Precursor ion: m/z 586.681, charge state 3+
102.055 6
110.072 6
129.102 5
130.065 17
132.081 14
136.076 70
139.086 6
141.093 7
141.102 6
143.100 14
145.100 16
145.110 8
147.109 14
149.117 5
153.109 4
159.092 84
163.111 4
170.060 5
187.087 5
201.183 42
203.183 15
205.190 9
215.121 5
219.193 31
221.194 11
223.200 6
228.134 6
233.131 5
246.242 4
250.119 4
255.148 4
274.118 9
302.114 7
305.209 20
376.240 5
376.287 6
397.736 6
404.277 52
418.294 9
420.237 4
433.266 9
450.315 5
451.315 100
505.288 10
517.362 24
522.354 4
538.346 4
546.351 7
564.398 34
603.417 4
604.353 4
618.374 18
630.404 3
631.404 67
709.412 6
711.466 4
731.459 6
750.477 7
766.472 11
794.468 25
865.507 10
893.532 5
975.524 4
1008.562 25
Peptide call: [iTRAQ8plex]-VLNYVDWIK[iTRAQ8plex]
Est. probability: 0.99
Elemental formula: C70[13C]14H132N18[15N]2O20
Calculated mass: 1757.0337 Da
Intensity explained: 59%
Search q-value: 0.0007
Protein's organism: Homo sapiens
Precursor neutral mass: 1757.021 Da
Assigned peaks: 136.076: immonium Y, 159.092: immonium W, 228.134: int. LN, 274.118: int. DW-CO, 302.114: int. DW, 305.209: whole tag, 376.287: a1, 404.277: b1, 451.315: y1, 517.362: b2, 564.398: y2, 603.417: a3, 631.404: b3, 750.477: y3, 766.472: a4, 794.468: b4, 865.507: y4, 893.532: b5, 1008.562: b6

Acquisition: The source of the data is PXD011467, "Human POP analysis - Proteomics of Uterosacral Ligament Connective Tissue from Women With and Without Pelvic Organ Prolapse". Sampled organism(s): Homo sapiens. Sample details: material: uterosacral ligament connective tissue. The enzyme used for digestion was trypsin. The peptides were measured on Q Exactive.